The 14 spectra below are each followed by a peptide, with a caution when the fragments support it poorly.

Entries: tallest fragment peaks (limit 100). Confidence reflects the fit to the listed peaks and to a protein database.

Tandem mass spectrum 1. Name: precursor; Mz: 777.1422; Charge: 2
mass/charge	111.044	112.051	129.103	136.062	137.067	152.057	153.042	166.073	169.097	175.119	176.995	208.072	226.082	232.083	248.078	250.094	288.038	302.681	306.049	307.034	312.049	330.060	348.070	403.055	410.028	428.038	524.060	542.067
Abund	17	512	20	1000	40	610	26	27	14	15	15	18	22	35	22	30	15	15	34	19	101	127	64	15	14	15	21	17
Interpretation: not identified

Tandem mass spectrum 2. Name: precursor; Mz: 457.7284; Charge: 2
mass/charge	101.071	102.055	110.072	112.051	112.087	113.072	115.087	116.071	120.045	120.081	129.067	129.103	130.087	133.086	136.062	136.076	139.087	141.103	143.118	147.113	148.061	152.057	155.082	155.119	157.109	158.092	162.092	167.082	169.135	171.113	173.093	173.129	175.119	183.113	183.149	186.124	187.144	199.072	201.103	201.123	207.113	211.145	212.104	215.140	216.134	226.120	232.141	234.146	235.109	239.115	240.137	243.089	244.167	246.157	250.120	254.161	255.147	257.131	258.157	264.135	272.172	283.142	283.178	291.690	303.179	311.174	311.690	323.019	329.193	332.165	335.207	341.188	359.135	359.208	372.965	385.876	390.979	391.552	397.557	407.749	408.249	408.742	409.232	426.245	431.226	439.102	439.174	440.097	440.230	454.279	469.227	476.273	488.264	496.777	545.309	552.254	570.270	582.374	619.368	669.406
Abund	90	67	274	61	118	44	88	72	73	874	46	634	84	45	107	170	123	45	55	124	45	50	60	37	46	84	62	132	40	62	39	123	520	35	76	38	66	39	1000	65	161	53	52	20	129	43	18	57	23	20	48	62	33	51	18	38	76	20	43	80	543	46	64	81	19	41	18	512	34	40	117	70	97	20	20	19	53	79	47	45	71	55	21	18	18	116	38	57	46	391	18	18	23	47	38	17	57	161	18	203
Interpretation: none found

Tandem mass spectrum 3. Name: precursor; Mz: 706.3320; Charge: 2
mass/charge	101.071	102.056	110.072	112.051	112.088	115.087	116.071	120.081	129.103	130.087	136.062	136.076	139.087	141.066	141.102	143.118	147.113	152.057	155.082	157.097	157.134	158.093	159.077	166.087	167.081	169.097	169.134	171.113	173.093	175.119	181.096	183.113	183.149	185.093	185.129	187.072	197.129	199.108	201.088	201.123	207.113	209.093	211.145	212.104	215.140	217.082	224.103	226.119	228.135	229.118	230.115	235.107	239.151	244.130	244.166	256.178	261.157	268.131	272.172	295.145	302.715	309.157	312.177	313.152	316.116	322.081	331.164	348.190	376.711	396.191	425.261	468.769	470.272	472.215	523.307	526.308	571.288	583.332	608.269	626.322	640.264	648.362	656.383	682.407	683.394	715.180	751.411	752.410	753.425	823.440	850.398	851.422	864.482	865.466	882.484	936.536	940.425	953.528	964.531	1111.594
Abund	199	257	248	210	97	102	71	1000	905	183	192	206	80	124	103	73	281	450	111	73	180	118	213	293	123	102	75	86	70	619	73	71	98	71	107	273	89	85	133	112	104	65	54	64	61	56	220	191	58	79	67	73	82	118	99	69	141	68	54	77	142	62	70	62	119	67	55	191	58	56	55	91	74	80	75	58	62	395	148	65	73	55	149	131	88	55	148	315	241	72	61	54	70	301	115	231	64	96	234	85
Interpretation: unidentified

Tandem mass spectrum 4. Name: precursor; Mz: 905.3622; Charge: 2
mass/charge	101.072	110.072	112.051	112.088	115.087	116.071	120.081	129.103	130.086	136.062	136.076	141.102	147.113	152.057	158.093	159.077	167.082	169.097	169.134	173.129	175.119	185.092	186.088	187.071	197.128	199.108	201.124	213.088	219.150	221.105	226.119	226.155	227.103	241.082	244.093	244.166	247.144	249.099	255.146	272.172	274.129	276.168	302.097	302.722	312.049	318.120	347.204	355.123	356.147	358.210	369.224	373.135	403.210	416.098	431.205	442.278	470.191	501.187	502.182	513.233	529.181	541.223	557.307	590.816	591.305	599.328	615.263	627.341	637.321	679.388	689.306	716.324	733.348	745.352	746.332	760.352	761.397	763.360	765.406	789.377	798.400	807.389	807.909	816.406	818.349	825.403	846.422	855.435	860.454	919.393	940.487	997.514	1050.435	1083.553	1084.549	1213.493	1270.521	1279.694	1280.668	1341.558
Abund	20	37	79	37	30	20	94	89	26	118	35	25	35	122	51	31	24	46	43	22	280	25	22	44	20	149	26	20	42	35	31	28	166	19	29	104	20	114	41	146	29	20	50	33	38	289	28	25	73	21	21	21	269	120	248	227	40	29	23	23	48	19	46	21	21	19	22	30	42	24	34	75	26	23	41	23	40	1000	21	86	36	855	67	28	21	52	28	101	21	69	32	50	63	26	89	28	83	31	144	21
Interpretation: not identified

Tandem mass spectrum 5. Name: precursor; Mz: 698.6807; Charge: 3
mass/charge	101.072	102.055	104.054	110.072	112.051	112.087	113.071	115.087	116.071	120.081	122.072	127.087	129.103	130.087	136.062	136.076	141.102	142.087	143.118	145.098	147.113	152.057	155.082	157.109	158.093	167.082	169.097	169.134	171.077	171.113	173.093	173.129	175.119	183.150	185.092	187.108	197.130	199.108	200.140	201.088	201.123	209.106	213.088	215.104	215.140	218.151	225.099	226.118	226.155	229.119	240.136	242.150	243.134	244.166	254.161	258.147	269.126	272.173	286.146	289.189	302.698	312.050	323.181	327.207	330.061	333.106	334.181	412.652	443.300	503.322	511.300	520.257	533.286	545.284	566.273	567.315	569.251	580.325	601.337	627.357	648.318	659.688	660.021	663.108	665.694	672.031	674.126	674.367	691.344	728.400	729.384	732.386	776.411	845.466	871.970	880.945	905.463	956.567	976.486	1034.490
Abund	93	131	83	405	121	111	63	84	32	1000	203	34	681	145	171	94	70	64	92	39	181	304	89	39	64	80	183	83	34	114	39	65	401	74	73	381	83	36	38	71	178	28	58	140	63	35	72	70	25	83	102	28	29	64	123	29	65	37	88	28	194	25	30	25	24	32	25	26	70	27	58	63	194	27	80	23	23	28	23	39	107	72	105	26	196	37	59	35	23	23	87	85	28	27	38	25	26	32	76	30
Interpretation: no peptide assigned

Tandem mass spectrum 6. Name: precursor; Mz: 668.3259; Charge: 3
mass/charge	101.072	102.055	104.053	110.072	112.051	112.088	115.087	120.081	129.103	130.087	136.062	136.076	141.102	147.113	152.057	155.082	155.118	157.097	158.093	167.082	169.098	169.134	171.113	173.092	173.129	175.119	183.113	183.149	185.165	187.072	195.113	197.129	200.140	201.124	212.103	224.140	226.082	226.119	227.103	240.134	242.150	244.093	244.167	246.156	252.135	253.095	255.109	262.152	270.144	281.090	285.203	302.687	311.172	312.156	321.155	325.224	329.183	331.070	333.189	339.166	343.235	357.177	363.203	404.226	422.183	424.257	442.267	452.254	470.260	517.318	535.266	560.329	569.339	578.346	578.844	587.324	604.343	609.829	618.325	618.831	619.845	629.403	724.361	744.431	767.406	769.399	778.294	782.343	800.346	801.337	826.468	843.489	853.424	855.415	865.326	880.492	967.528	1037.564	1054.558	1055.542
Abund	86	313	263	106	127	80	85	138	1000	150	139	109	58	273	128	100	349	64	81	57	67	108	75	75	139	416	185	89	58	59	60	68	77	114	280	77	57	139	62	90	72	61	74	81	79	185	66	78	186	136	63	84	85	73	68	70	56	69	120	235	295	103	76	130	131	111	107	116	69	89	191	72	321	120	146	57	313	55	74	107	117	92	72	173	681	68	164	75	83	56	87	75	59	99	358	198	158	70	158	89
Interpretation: KEWEEWAMSDLKEPPK (confidence 55%) or GIADDVEDDELDAKAWLK (confidence 15%)
More than one peptide fits the precursor and some of the fragments.
Marked peaks (first sequence): y1-H2O = 129.103, immonium E = 102.055, y1 = 147.113, immonium M = 104.053, y1-NH3 = 130.087, y4-H2O = 452.254, b2-H2O = 240.134, y7 = 826.468, y3^2+ = 171.113, y2 = 244.167, y4 = 470.260

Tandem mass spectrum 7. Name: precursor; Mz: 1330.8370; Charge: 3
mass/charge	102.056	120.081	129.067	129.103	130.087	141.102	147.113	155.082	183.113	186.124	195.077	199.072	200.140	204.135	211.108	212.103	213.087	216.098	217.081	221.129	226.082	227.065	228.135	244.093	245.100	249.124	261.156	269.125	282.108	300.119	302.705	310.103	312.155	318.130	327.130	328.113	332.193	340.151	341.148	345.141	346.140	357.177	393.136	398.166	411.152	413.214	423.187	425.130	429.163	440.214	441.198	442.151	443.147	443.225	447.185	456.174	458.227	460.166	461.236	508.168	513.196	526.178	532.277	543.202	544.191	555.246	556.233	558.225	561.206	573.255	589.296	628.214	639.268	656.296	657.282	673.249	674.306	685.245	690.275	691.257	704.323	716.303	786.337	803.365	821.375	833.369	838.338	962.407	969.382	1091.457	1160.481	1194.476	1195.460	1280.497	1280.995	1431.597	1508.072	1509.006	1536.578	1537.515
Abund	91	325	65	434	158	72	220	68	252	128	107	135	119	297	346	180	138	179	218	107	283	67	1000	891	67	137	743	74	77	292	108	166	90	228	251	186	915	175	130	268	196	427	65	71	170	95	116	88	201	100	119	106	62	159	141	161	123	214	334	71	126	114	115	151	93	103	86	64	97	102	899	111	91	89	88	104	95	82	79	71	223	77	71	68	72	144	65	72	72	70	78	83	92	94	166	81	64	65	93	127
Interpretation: unassigned

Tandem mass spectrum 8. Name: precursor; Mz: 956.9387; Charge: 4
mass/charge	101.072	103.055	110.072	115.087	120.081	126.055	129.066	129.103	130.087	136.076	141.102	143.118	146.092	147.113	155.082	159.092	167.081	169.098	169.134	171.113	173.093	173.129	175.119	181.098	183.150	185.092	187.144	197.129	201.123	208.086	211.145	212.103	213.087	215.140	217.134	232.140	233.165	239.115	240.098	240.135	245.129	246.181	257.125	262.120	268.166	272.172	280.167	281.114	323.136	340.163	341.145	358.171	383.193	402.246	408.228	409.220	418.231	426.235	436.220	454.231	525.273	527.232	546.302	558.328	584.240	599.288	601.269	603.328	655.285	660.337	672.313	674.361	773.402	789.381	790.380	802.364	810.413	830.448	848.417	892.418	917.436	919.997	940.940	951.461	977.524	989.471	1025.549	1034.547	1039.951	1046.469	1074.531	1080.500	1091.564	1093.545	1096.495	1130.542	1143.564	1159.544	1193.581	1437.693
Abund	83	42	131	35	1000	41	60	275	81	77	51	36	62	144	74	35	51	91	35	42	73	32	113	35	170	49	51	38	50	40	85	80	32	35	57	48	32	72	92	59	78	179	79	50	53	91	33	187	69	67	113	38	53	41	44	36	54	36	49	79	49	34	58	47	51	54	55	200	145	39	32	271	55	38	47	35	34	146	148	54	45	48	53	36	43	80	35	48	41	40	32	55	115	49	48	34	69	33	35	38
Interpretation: no reliable match

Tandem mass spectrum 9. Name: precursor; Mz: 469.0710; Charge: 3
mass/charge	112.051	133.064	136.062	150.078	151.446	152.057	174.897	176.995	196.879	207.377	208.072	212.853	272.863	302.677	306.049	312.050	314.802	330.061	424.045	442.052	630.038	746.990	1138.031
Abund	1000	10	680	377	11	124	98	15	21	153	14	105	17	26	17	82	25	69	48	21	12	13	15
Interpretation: no peptide assigned

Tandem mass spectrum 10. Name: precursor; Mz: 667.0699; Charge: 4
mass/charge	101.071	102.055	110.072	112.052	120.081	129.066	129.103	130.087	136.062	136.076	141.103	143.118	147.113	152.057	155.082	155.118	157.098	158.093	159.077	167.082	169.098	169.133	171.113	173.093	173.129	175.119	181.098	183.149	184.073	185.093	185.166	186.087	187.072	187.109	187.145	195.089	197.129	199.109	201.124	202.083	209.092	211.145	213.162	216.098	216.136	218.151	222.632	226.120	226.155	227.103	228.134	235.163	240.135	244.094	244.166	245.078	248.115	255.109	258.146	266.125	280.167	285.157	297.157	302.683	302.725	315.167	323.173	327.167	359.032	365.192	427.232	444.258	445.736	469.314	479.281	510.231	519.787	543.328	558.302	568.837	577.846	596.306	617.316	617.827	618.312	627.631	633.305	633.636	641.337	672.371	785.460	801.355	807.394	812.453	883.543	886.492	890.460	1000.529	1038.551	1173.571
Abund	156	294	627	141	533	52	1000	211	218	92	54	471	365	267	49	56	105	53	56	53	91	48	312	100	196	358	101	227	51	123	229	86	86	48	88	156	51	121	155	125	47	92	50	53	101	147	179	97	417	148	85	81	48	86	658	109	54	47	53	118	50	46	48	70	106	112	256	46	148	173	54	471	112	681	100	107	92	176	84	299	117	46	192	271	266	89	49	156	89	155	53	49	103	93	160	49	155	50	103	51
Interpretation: unidentified

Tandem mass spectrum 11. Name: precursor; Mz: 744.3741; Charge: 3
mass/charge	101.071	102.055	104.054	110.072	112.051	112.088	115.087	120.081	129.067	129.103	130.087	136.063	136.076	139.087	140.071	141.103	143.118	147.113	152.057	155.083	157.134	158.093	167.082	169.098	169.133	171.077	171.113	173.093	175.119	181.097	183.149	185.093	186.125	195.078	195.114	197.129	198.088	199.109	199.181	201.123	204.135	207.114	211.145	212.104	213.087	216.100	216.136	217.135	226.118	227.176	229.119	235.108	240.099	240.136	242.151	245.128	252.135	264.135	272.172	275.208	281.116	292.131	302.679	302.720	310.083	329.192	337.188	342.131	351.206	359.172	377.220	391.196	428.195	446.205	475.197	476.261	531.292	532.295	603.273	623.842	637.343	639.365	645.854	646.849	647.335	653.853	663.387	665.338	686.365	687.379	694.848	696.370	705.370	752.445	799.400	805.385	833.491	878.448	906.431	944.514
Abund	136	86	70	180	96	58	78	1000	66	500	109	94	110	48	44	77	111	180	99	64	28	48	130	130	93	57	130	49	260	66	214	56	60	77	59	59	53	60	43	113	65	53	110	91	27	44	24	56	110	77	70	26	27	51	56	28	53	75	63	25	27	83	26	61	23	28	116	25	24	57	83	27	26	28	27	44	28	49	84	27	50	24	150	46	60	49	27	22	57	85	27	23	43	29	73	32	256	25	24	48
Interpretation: QT(ph)PILQSTSSFQPFNSLKK (confidence 30%) or QTPILQSTS(ph)SFQPFNSLKK (confidence 10%) or QTPILQS(ph)TSSFQPFNSLKK (confidence 10%) or QTPILQSTSS(ph)FQPFNSLKK (confidence 5%)
Same sequence; the site is what is uncertain.
Marked peaks (first sequence): immonium F = 120.081, y1-H2O = 129.103, y7 = 833.491, y1 = 147.113, a1 = 101.071, y1-NH3 = 130.087, b2-H3PO4 = 212.104, int(PFNSLK) = 687.379, int(PFN) = 359.172, y8-NH3 = 944.514, int(PFNS) = 446.205, b6-H3PO4 = 663.387, y2 = 275.208, b2 = 310.083

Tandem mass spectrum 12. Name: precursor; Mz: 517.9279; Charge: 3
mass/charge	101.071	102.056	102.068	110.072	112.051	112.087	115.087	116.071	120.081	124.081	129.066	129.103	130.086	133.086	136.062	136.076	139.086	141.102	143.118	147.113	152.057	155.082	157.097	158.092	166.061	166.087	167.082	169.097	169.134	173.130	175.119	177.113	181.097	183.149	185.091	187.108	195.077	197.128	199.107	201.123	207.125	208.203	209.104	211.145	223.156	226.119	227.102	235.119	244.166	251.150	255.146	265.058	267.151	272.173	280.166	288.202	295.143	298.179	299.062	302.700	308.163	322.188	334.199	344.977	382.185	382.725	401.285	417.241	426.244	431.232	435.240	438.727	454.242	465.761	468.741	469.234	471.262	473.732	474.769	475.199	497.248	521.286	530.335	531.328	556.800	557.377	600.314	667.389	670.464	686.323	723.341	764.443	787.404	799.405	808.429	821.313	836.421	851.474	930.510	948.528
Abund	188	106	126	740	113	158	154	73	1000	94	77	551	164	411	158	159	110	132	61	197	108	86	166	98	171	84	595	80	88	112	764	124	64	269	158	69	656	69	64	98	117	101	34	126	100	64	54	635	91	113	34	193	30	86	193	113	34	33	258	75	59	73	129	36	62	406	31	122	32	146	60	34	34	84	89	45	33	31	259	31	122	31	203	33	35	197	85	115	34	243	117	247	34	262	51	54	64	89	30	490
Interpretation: none found

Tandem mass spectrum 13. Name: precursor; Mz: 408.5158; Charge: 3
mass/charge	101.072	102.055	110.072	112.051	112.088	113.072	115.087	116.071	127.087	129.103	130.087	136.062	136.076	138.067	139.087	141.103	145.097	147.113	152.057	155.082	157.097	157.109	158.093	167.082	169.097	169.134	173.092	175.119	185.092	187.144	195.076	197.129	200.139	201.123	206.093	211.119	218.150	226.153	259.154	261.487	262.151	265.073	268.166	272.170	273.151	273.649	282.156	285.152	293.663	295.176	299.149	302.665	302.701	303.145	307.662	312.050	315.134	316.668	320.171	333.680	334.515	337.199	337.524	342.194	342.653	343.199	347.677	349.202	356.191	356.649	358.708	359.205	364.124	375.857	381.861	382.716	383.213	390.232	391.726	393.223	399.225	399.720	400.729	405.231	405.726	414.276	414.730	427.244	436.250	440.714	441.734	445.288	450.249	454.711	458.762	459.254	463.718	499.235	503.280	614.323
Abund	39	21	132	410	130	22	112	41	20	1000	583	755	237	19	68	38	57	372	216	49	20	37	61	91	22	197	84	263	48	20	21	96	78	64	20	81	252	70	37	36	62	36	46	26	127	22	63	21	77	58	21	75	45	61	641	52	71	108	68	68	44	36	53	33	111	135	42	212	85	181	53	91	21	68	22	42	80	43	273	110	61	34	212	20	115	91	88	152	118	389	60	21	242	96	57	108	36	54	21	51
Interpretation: no reliable match

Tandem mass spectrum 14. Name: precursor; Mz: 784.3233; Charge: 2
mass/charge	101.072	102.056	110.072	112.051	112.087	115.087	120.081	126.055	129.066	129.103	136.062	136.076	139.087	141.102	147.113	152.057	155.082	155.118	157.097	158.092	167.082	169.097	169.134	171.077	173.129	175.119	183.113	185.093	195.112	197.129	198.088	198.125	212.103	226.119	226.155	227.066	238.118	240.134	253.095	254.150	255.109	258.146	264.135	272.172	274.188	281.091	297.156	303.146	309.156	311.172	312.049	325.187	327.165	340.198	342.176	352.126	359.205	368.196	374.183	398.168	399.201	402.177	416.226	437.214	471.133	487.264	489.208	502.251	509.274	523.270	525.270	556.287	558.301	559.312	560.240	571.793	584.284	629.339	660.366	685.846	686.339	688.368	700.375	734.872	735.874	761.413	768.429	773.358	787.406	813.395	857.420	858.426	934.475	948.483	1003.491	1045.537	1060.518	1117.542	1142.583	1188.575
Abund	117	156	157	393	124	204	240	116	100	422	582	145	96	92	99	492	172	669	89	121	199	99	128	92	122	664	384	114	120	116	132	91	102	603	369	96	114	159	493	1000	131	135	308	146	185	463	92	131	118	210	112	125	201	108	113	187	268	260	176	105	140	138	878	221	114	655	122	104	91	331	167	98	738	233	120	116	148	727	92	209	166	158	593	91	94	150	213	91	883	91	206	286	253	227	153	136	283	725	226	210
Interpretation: unknown

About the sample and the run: Species of origin: Neurospora crassa. Proteins were proteolysed with trypsin. Instrument | Q Exactive.